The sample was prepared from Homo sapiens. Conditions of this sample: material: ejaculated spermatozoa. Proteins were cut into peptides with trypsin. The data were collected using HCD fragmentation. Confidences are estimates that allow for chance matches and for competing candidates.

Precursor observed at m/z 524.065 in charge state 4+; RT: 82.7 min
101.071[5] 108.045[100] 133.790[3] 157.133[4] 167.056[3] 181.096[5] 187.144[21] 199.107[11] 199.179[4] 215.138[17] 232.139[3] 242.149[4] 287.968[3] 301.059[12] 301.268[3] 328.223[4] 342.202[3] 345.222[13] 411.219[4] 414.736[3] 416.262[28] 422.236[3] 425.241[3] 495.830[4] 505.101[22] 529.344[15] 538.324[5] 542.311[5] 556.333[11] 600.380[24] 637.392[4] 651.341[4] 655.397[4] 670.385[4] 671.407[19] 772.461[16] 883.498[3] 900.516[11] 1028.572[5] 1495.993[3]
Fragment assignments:
| m/z | ion |
|---|---|
| 101.07 | imm(Q) |
| 181.10 | int PT-H2O |
| 187.14 | a2 |
| 199.11 | int PT |
| 215.14 | b2 |
| 232.14 | y2 |
| 242.15 | int IQ |
| 328.22 | b3 |
| 342.20 | int LLD |
| 345.22 | y3 |
| 411.22 | int DVVP |
| 416.26 | y4 |
| 529.34 | y5 |
| 538.32 | b5-H2O |
| 556.33 | b5 |
| 600.38 | y6 |
| 637.39 | b6-H2O |
| 655.40 | b6 |
| 670.39 | y13^2 |
| 671.41 | y7 |
| 772.46 | y8 |
| 883.50 | y17^2 |
| 900.52 | y9 |
| 1028.57 | y10 |
First choice: TLLLDVVPTIQQTAALALGR, probability 99%
Mods: none | Theoretical neutral mass: 2092.2256 Da | Taxon: Homo sapiens | Measured neutral mass: 2092.231 Da | Order not shown by the fragments: T1-L2, L4-D5, P8-I10, G19-R20